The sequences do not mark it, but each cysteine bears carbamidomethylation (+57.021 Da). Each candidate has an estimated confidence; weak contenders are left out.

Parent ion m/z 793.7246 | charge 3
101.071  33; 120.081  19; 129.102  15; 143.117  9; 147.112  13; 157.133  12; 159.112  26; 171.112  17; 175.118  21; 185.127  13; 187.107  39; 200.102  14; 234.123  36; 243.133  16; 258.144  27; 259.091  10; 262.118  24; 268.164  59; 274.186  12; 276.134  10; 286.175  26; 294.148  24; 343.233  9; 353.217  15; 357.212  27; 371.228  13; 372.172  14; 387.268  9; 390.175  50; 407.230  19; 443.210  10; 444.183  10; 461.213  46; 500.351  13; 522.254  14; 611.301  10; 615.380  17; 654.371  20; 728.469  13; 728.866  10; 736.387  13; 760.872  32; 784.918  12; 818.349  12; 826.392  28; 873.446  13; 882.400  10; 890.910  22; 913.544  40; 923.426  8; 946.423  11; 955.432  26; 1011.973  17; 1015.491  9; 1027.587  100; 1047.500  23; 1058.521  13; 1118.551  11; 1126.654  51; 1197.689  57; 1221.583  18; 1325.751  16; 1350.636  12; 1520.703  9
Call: VSVALEEMGLEYNAHTIDIM[+15.9949]K
Chance of being right: 99%
Mods: oxidation on M20; Molecular formula: C103H167N25O35S2; Theoretical neutral mass: 2378.1498 Da; Matched intensity: 43%; Bond coverage: 16 of 20; Organism: Marchantia polymorpha; Neutral mass: 2378.152 Da
Annotated peaks:
129.102 → y1-H2O
147.112 → y1
159.112 → a2
187.107 → b2
258.144 → int(SVA)
268.164 → b3-H2O
286.175 → b3
294.148 → y2
343.233 → y3-CH4SO
357.212 → b4
371.228 → int(SVAL)
372.172 → int(LEE)
407.230 → y3
443.210 → int(ALEE)
522.254 → y4
611.301 → y10++
736.387 → y6
760.872 → y13++
826.392 → y14++
873.446 → y7
882.400 → y15-NH3++
890.910 → y15++
946.423 → y16-H2O++
955.432 → y16++
1011.973 → y17++
1015.491 → y18-CH4SO++
1047.500 → y18++
1058.521 → y9
1221.583 → y10
1350.636 → y11

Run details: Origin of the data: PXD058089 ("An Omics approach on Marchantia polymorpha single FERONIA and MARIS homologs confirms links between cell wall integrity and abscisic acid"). The sample material stems from Marchantia polymorpha. Conditions of this sample: run type: fraction series; material: thallus with rhizoids; pooled conditions: Tak-1, Tak-2, Mpfer-1, Mpmri-1; extract: strong cation exchange fractionation; fraction: SCX fraction 8. Proteolysis: trypsin. Instrument used: Q Exactive Plus. Fragmentation used: HCD.